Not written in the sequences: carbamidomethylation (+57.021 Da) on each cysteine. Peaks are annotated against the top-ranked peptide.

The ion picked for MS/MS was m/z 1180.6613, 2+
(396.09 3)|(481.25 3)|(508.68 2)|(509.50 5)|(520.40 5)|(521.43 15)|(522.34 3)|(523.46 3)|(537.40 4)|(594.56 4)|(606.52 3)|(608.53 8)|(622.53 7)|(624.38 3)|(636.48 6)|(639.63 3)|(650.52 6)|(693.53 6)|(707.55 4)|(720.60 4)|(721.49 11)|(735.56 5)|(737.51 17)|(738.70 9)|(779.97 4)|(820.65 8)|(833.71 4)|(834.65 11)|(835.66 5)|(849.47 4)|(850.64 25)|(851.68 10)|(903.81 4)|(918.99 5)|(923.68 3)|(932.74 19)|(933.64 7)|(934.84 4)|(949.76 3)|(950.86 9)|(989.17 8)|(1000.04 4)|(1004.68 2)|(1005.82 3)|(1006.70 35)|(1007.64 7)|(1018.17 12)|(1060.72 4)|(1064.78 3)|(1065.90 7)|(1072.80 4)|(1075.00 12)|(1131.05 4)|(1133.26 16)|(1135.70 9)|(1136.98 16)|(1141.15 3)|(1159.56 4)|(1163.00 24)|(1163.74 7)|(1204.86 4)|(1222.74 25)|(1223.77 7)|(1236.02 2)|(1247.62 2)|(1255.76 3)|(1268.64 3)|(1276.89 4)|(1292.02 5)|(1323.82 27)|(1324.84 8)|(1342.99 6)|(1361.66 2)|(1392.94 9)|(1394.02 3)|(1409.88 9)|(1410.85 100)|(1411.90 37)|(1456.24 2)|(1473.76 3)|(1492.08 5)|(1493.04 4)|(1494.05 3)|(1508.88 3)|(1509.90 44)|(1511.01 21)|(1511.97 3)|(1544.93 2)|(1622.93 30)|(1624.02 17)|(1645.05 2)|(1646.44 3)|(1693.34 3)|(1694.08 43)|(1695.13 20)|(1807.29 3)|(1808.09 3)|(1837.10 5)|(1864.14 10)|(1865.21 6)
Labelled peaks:
ion	m/z
y4	521.43
y5 +D	636.48
y6 +T	737.51
y7 +I	850.64
y8 +V	949.76
y9 +G	1006.70
y10 +E	1135.70
y11 +S	1222.74
y12 +T	1323.82
y13 +S	1410.85
y14 +V	1509.90
y15 +L	1622.93
y16 +A	1694.08
y18 +GI	1864.14
y21 2+ +NGL	1075.00
b9	851.68
b10 +V	950.86
b16	1511.01
b6-NH3	537.40
b7-NH3	650.52
b8-H2O	720.60
b8-NH3	721.49
b9-NH3	834.65
a7	639.63
b10-H2O or y18 2+	932.74
y4 13C	522.34
b9-NH3 13C	835.66
y9 13C	1007.64
y11 13C	1223.77
y12 13C	1324.84
b16 13C	1511.97
y16 13C	1695.13
y18 13C	1865.21
Sequence: VLNGLGIALVSTSEGVITDK[Label:13C(6)15N(2)]EAR[Label:13C(6)15N(4)]
P(correct): 0.99
Monoisotopic mass: 2359.3078 Da
Mass error: +0.1 ppm
Stretches of unproven order: V1-L2, N3-L5, G6-I7, K20-R23

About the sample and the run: In terms of species, the sample is from Staphylococcus aureus subsp. aureus str. Newman. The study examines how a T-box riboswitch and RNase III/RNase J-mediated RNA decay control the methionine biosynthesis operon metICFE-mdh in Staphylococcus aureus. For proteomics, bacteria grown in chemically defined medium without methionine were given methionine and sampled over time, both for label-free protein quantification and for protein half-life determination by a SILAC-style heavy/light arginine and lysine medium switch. Sample conditions: strain: Newman; material: cells; medium: chemically defined medium without methionine; treatment: methionine addition after methionine deprivation; dose: 10 mM methionine. Digestion protease: trypsin. The fragment scans are low resolution (about ±0.5 m/z).